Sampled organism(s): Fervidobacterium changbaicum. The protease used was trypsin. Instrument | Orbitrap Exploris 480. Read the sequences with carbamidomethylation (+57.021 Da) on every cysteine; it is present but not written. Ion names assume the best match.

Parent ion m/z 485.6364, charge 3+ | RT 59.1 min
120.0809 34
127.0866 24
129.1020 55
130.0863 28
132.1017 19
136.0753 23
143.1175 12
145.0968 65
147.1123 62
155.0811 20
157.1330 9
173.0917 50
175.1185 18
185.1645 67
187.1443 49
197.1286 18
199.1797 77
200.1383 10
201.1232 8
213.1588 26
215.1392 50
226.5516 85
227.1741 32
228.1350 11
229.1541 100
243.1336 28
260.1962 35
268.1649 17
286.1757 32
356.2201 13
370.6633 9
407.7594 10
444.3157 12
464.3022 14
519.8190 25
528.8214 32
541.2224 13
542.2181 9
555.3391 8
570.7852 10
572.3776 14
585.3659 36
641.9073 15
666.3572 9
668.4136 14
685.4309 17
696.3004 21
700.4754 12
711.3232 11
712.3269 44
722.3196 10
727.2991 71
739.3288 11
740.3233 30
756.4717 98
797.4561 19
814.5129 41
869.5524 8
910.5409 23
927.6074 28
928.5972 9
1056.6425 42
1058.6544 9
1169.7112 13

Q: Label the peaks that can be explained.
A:
- 147.1123: y1 +K
- 260.1962: y2 +L
- 187.1443: y3²⁺ +I
- 444.3157: y4 +A
- 572.3776: y5 +Q
- 700.4754: y6 +K
- 814.5129: y7 +N
- 407.7594: y7²⁺
- 927.6074: y8 +I
- 464.3022: y8²⁺
- 1056.6425: y9 +E
- 528.8214: y9²⁺
- 1169.7112: y10 +I
- 585.3659: y10²⁺
- 641.9073: y11²⁺ +L
- 173.0917: b2 +AT
- 286.1757: b3 +L
- 129.1020: y1-H2O
- 130.0863: y1-NH3
- 519.8190: y9-H2O²⁺
- 155.0811: b2-H2O
- 268.1649: b3-H2O
- 145.0968: a2
- 356.2201: internal LIE

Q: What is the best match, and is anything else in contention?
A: ATLIEINKQAILK
Conf.: 99%
Next best: n/a

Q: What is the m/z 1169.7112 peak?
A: For m/z 1169.7112, the assignment is y10: the last 10 residues (IEINKQAILK), charge 1+.

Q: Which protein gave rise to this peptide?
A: 2-oxoacid:ferredoxin oxidoreductase subunit gamma (CBS1_01005, A0ABX5QPU9), residues 160 to 172.

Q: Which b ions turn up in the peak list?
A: b2 and b3.

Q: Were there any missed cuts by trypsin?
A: The chain stayed uncut after K8, which makes 1.